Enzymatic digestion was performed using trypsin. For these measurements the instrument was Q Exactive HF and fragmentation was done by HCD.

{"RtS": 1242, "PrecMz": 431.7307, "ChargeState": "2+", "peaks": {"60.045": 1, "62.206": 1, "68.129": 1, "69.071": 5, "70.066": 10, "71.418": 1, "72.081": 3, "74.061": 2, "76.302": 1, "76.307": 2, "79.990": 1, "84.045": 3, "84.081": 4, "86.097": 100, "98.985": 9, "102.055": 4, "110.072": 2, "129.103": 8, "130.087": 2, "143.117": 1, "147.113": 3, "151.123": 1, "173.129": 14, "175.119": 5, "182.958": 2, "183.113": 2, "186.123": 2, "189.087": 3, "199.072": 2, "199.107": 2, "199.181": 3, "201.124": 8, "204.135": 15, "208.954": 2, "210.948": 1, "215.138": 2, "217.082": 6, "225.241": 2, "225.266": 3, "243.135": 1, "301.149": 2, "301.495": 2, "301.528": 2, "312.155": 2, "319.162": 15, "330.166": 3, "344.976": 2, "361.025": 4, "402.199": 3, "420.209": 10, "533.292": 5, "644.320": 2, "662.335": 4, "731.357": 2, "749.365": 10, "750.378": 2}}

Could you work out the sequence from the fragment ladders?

Precursor: m/z 431.7307; charge: 2+; neutral mass: 861.447 Da.

From a start of water plus a proton (19.018), the y ions read from the C-terminal end:
y1 147.113: +128.095 = K
y2 204.135: +57.022 = G
y3 319.162: +115.027 = possibly D
y4 420.209: +101.047 = T
y5 533.292: +113.083 = L/I
y6 662.335: +129.043 = E
y7 749.365: +87.030 = S
Mass difference, last y ion to MH+: 113.09 = L/I

b series, N-terminal end first, starting from the mass of a proton (1.007):
b2 201.124: +200.117 = possibly L/I + S, or T + V (order not shown)
b3 330.166: +129.042 = E

What the steps support is LSELT<gap 115.027>GK; they leave the rest open. Leu and Ile weigh the same, so both are written L.

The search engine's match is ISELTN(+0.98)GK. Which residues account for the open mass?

115.027 = N(+0.98) (calculated 115.027)
Its calculated mass is 861.444 Da, and the precursor gives 861.447.

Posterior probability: 0.99
Peak labels: 86.097 (Imm-L/I); 319.162 (y3); 204.135 (y2); 173.129 (a2); 420.209 (y4); 749.365 (y7); 201.124 (b2); 129.103 (y1-H2O); 217.082 (int. SE); 533.292 (y5); 662.335 (y6); 102.055 (Imm-E); 84.081 (Imm-K-NH3); 330.166 (b3); 147.113 (y1); 402.199 (y4-H2O); 84.045 (Imm-E-H2O); 189.087 (int. SE-CO); 130.087 (y1-NH3); 644.320 (y6-H2O); 186.123 (y2-H2O); 312.155 (b3-H2O); 215.138 (int. LT); 183.113 (b2-H2O); 731.357 (y7-H2O); 199.072 (int. SE-H2O); 74.061 (Imm-T); 301.149 (y3-H2O); 60.045 (Imm-S); 243.135 (int. EL)